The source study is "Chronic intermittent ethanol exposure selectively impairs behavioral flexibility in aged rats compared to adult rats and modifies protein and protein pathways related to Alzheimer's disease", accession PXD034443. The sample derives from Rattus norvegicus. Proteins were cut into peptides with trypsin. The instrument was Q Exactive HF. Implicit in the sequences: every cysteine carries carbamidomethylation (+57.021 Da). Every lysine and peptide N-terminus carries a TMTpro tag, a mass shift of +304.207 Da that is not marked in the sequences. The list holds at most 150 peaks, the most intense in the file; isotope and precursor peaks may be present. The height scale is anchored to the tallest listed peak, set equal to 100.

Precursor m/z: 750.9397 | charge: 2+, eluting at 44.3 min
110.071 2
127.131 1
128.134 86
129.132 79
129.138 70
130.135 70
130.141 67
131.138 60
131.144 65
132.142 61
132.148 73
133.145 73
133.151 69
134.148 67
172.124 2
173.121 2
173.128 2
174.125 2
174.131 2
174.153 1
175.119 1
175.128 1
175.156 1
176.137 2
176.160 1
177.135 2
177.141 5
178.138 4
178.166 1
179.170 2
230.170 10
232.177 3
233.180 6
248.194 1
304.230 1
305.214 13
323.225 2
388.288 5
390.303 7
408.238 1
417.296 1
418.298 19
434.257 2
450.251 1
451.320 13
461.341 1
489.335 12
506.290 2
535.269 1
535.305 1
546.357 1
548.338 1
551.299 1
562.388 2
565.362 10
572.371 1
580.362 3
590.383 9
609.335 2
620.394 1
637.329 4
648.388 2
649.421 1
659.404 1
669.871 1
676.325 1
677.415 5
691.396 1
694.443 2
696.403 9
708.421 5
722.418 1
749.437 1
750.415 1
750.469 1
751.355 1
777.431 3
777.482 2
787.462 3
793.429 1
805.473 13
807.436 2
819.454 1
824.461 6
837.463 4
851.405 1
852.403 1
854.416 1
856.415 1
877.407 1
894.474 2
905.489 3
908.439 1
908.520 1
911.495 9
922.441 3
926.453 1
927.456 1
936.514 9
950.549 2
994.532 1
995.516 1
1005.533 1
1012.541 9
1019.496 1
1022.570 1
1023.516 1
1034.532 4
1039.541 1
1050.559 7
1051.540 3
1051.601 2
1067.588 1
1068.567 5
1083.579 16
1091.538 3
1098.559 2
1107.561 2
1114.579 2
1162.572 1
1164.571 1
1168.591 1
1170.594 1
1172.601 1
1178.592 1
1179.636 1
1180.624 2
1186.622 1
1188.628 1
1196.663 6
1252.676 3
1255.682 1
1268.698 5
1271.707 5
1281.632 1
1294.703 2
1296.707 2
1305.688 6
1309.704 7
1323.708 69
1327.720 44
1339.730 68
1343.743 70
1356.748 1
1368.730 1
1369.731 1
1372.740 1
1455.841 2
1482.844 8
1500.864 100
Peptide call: LATSQMNK, probability 99%
Chemical formula: C52[13C]14H115N13[15N]4O19S
Calculated mass: 1499.8627 Da
Precursor mass error: +1.4 ppm
Intensity explained: 71%
Bonds covered: 7 of 7
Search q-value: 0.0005
Measured neutral mass: 1499.865 Da
Stretches of unproven order: none
Assigned peaks: 127.131: reporter ion, 128.134: reporter ion, 129.132: reporter ion, 129.138: reporter ion, 130.135: reporter ion, 130.141: reporter ion, 131.138: reporter ion, 131.144: reporter ion, 132.142: reporter ion, 132.148: reporter ion, 133.145: reporter ion, 133.151: reporter ion, 134.148: reporter ion, 305.214: cleaved tag, 390.303: a1, 418.298: b1, 451.320: y1, 461.341: a2, 489.335: b2, 548.338: y2-17, 562.388: a3, 565.362: y2, 572.371: b3-18, 590.383: b3, 649.421: a4, 659.404: b4-18, 677.415: b4, 696.403: y3, 777.482: a5, 787.462: b5-18, 805.473: b5, 807.436: y4-17, 824.461: y4, 894.474: y5-17, 908.520: a6, 911.495: y5, 936.514: b6, 994.532: y6-18, 995.516: y6-17, 1012.541: y6, 1050.559: b7, 1083.579: y7, 1500.864: prec